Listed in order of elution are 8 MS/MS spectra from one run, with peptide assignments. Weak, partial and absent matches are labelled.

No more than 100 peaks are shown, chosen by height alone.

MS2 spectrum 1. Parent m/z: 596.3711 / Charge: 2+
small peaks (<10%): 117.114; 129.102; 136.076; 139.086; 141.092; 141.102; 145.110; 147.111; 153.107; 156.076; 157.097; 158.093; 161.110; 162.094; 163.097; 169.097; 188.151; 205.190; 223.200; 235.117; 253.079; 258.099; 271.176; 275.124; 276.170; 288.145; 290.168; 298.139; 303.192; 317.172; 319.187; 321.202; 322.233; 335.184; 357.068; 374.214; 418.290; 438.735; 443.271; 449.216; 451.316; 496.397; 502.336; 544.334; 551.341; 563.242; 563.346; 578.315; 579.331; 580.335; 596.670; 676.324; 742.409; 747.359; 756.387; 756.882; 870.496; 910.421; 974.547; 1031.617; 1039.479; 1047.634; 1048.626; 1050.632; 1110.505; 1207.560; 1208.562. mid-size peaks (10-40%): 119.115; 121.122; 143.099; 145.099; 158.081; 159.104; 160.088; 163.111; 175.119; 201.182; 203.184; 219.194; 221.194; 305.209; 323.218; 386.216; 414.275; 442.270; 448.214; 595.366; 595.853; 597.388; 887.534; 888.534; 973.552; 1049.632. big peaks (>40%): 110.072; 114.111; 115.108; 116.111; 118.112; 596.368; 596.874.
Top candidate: K(+304.21)QETIIR - 0.50; else (+304.21)-KQETIIR - 0.05
Interpreted peaks under the best match:
| m/z | ion |
|---|---|
| 114.111 | reporter |
| 115.108 | reporter |
| 116.111 | reporter |
| 117.114 | reporter |
| 118.112 | reporter |
| 119.115 | reporter |
| 121.122 | reporter |
| 158.093 | y1-NH3 |
| 175.119 | y1 |
| 271.176 | y2-NH3 |
| 502.336 | y4 |
| 596.368 | parent++ |
| 596.874 | parent++ isotope |
| 742.409 | y6-NH3 |

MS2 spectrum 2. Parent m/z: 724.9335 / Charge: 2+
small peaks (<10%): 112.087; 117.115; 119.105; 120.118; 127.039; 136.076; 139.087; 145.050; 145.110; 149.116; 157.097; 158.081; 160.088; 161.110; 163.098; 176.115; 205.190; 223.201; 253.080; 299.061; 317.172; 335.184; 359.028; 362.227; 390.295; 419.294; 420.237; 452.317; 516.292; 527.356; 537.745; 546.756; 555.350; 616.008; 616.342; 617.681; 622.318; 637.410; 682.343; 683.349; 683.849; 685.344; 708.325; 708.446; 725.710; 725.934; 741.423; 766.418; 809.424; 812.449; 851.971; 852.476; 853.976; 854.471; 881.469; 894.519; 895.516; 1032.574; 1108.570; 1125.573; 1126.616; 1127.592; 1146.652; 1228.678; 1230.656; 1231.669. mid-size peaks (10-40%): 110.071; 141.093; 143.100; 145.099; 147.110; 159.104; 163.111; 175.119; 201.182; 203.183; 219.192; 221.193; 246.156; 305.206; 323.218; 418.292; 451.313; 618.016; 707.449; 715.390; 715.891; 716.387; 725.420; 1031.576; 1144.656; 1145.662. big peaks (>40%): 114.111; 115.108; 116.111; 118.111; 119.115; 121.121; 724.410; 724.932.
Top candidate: (+304.21)-LHGEASVK(+304.21) - 0.80; else (+304.21)-LHQESVK(+304.21) - 0.15
Interpreted peaks under the best match:
| m/z | ion |
|---|---|
| 110.071 | imm H |
| 114.111 | reporter |
| 115.108 | reporter |
| 116.111 | reporter |
| 117.115 | reporter |
| 118.111 | reporter |
| 119.105 | reporter |
| 119.115 | reporter |
| 120.118 | reporter |
| 121.121 | reporter |
| 390.295 | a1 |
| 418.292 | b1 |
| 419.294 | b1 isotope |
| 451.313 | y1 |
| 452.317 | y1 isotope |
| 516.292 | y7++ |
| 527.356 | a2 |
| 555.350 | b2 |
| 637.410 | y3 |
| 724.932 | parent++ |
| 741.423 | b4 |
| 812.449 | b5 |
| 881.469 | b6-H2O |
| 894.519 | y6 |
| 895.516 | y6 isotope |
| 1031.576 | y7 |
| 1032.574 | y7 isotope |

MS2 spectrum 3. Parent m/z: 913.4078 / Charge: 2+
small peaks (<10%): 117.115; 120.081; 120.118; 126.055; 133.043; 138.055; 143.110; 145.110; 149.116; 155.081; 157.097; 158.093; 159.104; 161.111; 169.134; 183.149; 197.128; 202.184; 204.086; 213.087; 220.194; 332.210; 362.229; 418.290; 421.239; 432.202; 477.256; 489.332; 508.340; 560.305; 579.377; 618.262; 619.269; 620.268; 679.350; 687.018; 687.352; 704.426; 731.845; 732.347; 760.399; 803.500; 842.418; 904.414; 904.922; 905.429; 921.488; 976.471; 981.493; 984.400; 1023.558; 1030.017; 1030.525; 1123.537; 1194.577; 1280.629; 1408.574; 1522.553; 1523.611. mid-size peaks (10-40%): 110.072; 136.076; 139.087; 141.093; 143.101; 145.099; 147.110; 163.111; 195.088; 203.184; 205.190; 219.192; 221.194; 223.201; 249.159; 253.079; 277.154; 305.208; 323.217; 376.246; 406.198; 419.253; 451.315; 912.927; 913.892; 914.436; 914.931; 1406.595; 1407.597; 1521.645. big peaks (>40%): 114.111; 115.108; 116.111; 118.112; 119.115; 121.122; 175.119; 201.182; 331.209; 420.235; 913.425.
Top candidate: (+304.21)-DGTTYAC(+57.02)FC(+57.02)DGVR - 0.99
Bonds covered: 6 of 12
Order not fixed by the main ion series: A6-D10, G11-V12
Interpreted peaks:
| m/z | ion |
|---|---|
| 114.111 | reporter |
| 115.108 | reporter |
| 116.111 | reporter |
| 117.115 | reporter |
| 118.112 | reporter |
| 119.115 | reporter |
| 120.118 | reporter |
| 121.122 | reporter |
| 133.043 | imm C(cam) |
| 136.076 | imm Y |
| 158.093 | y1-NH3 |
| 175.119 | y1 |
| 331.209 | y3 |
| 332.210 | y3 isotope |
| 420.235 | b1 |
| 421.239 | b1 isotope |
| 477.256 | b2 |
| 560.305 | b3-H2O |
| 679.350 | b4 |
| 842.418 | b5 |
| 904.414 | parent-H2O++ |
| 904.922 | parent-H2O++ isotope |
| 905.429 | parent-H2O++ 2nd isotope |
| 984.400 | y8 |
| 1406.595 | y12 |
| 1407.597 | y12 isotope |

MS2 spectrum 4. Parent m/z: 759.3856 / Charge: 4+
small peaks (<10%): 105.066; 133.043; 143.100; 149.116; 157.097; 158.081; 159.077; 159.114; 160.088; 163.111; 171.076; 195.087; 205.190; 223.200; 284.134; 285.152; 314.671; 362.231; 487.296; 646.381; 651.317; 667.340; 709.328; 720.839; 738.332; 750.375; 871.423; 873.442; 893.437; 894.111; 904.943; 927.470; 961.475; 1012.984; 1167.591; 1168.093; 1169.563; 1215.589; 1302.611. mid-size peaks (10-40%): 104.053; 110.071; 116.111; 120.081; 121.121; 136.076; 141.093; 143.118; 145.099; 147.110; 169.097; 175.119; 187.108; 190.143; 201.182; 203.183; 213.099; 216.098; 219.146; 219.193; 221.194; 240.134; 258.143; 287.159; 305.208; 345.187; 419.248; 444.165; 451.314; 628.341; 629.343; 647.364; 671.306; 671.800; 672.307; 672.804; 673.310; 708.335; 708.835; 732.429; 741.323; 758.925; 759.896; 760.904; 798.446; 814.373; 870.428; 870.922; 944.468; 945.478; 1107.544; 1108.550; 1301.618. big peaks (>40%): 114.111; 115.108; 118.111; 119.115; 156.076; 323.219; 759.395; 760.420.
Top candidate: (+304.21)-VSAVSQEGENLISNGHYAEQEIQAR picked at isotope +1 - 0.65
Interpreted peaks:
| m/z | ion |
|---|---|
| 110.071 | imm H |
| 114.111 | reporter |
| 115.108 | reporter |
| 116.111 | reporter |
| 118.111 | reporter |
| 119.115 | reporter |
| 121.121 | reporter |
| 136.076 | imm Y |
| 175.119 | y1 |
| 487.296 | y4 |
| 651.317 | y11++ |
| 708.335 | y12++ |
| 708.835 | y12++ isotope |
| 873.442 | y7 |
| 927.470 | y8-NH3 |
| 944.468 | y8 |
| 945.478 | y8 isotope |
| 1107.544 | y9 |
| 1108.550 | y9 isotope |
| 1301.618 | y11 |
| 1302.611 | y11 isotope |

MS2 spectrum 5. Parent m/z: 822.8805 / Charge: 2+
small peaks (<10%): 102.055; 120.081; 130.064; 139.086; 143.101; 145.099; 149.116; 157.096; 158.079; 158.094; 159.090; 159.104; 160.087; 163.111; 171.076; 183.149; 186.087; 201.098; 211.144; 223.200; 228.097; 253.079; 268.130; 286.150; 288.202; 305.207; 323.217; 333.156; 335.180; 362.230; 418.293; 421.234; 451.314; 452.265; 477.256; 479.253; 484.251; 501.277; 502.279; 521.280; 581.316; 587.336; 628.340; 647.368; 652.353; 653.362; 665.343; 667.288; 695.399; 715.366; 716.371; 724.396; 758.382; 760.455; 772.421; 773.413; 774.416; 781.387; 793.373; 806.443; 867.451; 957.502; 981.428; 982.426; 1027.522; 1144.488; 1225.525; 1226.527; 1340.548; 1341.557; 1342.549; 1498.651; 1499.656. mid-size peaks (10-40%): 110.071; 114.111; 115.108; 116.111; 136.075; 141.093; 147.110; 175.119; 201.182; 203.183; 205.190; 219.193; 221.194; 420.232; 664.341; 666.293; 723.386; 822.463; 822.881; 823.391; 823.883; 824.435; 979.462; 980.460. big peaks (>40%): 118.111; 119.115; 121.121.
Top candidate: (+304.21)-DMDWEYPTQR - 0.99
Bonds covered: 6 of 9
Order not fixed by the main ion series: M2-D3, P7-Q9
Interpreted peaks:
| m/z | ion |
|---|---|
| 102.055 | imm E |
| 114.111 | reporter |
| 115.108 | reporter |
| 116.111 | reporter |
| 118.111 | reporter |
| 119.115 | reporter |
| 121.121 | reporter |
| 136.075 | imm Y |
| 158.094 | y1-NH3 |
| 159.090 | imm W |
| 175.119 | y1 |
| 286.150 | y2-NH3 |
| 484.251 | y4-NH3 |
| 501.277 | y4 |
| 502.279 | y4 isotope |
| 664.341 | y5 |
| 665.343 | y5 isotope |
| 793.373 | y6 |
| 822.881 | parent++ |
| 979.462 | y7 |
| 980.460 | y7 isotope |
| 981.428 | b5 |
| 982.426 | b5 isotope |
| 1144.488 | b6 |
| 1225.525 | y9 |
| 1226.527 | y9 isotope |

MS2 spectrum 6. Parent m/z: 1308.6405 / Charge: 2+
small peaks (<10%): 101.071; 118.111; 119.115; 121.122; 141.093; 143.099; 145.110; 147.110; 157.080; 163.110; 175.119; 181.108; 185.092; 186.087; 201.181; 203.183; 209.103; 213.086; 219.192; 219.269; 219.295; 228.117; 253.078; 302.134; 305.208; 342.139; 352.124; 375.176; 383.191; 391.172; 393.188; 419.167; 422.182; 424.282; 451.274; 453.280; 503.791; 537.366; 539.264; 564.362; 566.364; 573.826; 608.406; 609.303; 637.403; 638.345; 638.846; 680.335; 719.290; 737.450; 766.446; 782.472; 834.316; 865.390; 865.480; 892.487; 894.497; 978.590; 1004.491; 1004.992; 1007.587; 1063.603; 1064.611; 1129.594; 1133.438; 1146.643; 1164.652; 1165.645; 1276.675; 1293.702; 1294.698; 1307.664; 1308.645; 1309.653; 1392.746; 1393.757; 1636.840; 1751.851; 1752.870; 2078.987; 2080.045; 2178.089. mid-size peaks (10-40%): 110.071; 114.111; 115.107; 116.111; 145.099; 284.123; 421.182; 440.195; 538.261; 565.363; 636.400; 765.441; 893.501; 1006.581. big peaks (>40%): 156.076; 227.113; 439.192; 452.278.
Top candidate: (+304.21)-FIAEQLGTEVEDDGQAAVPDAH - 0.99
Bonds covered: 19 of 21
Order not fixed by the main ion series: E11-D12, G14-Q15
Interpreted peaks:
| m/z | ion |
|---|---|
| 101.071 | imm Q |
| 110.071 | imm H |
| 114.111 | reporter |
| 115.107 | reporter |
| 116.111 | reporter |
| 118.111 | reporter |
| 119.115 | reporter |
| 121.122 | reporter |
| 156.076 | y1 |
| 157.080 | y1 isotope |
| 185.092 | internal PD-CO |
| 186.087 | internal GQ |
| 209.103 | y2-H2O |
| 213.086 | internal PD |
| 227.113 | y2 |
| 228.117 | y2 isotope |
| 284.123 | internal PDA |
| 342.139 | y3 |
| 383.191 | internal AVPD |
| 421.182 | y4-H2O |
| 422.182 | y4-H2O isotope |
| 424.282 | a1 |
| 439.192 | y4 |
| 440.195 | y4 isotope |
| 452.278 | b1 |
| 453.280 | b1 isotope |
| 537.366 | a2 |
| 538.261 | y5 |
| 539.264 | y5 isotope |
| 565.363 | b2 |
| 566.364 | b2 isotope |
| 608.406 | a3 |
| 609.303 | y6 |
| 636.400 | b3 |
| 637.403 | b3 isotope |
| 680.335 | y7 |
| 737.450 | a4 |
| 765.441 | b4 |
| 766.446 | b4 isotope |
| 893.501 | b5 |
| 894.497 | b5 isotope |
| 978.590 | a6 |
| 1006.581 | b6 |
| 1007.587 | b6 isotope |
| 1063.603 | b7 |
| 1064.611 | b7 isotope |
| 1146.643 | b8-H2O |
| 1164.652 | b8 |
| 1276.675 | b9-NH3 |
| 1293.702 | b9 |
| 1294.698 | b9 isotope |
| 1392.746 | b10 |
| 1393.757 | b10 isotope |
| 1636.840 | b12 |
| 1751.851 | b13 |
| 2078.987 | b17 |
| 2178.089 | b18 |

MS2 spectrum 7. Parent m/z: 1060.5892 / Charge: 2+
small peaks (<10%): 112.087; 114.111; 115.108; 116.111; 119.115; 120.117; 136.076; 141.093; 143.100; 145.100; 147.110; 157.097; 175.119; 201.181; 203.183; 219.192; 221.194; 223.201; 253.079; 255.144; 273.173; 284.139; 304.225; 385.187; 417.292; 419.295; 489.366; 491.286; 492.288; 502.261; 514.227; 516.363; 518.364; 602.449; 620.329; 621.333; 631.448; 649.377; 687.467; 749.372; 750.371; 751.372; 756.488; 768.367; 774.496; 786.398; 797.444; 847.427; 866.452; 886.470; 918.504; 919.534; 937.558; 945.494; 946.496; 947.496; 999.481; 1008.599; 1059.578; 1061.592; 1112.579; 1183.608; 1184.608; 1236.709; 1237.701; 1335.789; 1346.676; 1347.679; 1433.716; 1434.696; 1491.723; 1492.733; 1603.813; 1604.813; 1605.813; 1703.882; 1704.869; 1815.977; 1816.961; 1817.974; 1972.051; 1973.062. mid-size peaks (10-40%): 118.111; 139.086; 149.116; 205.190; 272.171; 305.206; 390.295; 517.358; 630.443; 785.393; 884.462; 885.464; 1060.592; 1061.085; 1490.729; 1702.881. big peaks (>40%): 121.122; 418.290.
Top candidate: (+304.21)-IVLGSYALDVPWTEPR - 0.75
Interpreted peaks:
| m/z | ion |
|---|---|
| 112.087 | imm R-NH3 |
| 114.111 | reporter |
| 115.108 | reporter |
| 116.111 | reporter |
| 118.111 | reporter |
| 119.115 | reporter |
| 120.117 | reporter |
| 121.122 | reporter |
| 136.076 | imm Y |
| 175.119 | y1 |
| 255.144 | y2-NH3 |
| 272.171 | y2 |
| 273.173 | y2 isotope |
| 284.139 | internal PW |
| 385.187 | internal PWT |
| 390.295 | a1 |
| 418.290 | b1 |
| 419.295 | b1 isotope |
| 489.366 | a2 |
| 502.261 | y4 |
| 514.227 | internal PWTE |
| 517.358 | b2 |
| 518.364 | b2 isotope |
| 602.449 | a3 |
| 630.443 | b3 |
| 631.448 | b3 isotope |
| 687.467 | b4 |
| 756.488 | b5-H2O |
| 768.367 | y6-NH3 |
| 774.496 | b5 |
| 785.393 | y6 |
| 786.398 | y6 isotope |
| 866.452 | y7-H2O |
| 884.462 | y7 |
| 885.464 | y7 isotope |
| 886.470 | y7 2nd isotope |
| 937.558 | b6 |
| 999.481 | y8 |
| 1008.599 | b7 |
| 1060.592 | parent++ |
| 1061.085 | parent++ isotope |
| 1061.592 | parent++ 2nd isotope |
| 1112.579 | y9 |
| 1183.608 | y10 |
| 1184.608 | y10 isotope |
| 1236.709 | b9 |
| 1335.789 | b10 |
| 1346.676 | y11 |
| 1347.679 | y11 isotope |
| 1433.716 | y12 |
| 1490.729 | y13 |
| 1491.723 | y13 isotope |
| 1492.733 | y13 2nd isotope |
| 1603.813 | y14 |
| 1604.813 | y14 isotope |
| 1605.813 | y14 2nd isotope |
| 1702.881 | y15 |
| 1703.882 | y15 isotope |

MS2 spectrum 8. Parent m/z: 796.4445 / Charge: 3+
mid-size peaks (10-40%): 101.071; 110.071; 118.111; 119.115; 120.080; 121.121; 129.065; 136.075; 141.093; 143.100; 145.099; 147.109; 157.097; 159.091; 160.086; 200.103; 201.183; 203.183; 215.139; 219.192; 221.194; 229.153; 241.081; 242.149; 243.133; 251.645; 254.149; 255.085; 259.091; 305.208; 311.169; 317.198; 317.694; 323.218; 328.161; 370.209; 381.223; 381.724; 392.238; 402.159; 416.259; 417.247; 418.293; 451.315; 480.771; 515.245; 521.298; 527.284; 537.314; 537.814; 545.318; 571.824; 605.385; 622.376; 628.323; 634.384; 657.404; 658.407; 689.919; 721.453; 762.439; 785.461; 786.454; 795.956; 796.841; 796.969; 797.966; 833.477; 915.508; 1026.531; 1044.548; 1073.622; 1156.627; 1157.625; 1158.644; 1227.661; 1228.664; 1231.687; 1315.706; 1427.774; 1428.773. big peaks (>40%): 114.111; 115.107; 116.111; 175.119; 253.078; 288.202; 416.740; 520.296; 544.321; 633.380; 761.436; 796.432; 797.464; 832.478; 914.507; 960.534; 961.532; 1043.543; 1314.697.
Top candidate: (+304.21)-SQIQAQISALEEQLQQIR - 0.99
Bonds covered: 17 of 17
Order not fixed by the main ion series: none
Interpreted peaks:
| m/z | ion |
|---|---|
| 101.071 | imm Q |
| 114.111 | reporter |
| 115.107 | reporter |
| 116.111 | reporter |
| 118.111 | reporter |
| 119.115 | reporter |
| 121.121 | reporter |
| 175.119 | y1 |
| 200.103 | internal QA |
| 215.139 | internal LE-CO |
| 241.081 | internal EE-H2O |
| 242.149 | internal QI |
| 243.133 | internal LE |
| 259.091 | internal EE |
| 288.202 | y2 |
| 305.208 | intact tag |
| 328.161 | internal QAQ |
| 370.209 | internal QIQ |
| 392.238 | b1 |
| 416.259 | y3 |
| 520.296 | b2 |
| 521.298 | b2 isotope |
| 527.284 | y4-NH3 |
| 544.321 | y4 |
| 605.385 | a3 |
| 633.380 | b3 |
| 634.384 | b3 isotope |
| 657.404 | y5 |
| 658.407 | y5 isotope |
| 761.436 | b4 |
| 762.439 | b4 isotope |
| 785.461 | y6 |
| 832.478 | b5 |
| 833.477 | b5 isotope |
| 914.507 | y7 |
| 915.508 | y7 isotope |
| 960.534 | b6 |
| 961.532 | b6 isotope |
| 1026.531 | y8-NH3 |
| 1043.543 | y8 |
| 1044.548 | y8 isotope |
| 1073.622 | b7 |
| 1156.627 | y9 |
| 1157.625 | y9 isotope |
| 1227.661 | y10 |
| 1228.664 | y10 isotope |
| 1231.687 | b9 |
| 1314.697 | y11 |
| 1315.706 | y11 isotope |
| 1427.774 | y12 |
| 1428.773 | y12 isotope |

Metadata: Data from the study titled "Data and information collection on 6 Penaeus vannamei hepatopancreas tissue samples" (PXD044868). organism=Penaeus vannamei. Hepatopancreas protein extraction, iTRAQ labelling of pooled subgroups (3 per group), LC-MS/MS on a Q Exactive HF. Sample conditions: material: hepatopancreas; treatment: white spot syndrome virus infection; time: 12 h post infection. Proteins were cut into peptides with trypsin. Spectrometer: Q Exactive HF.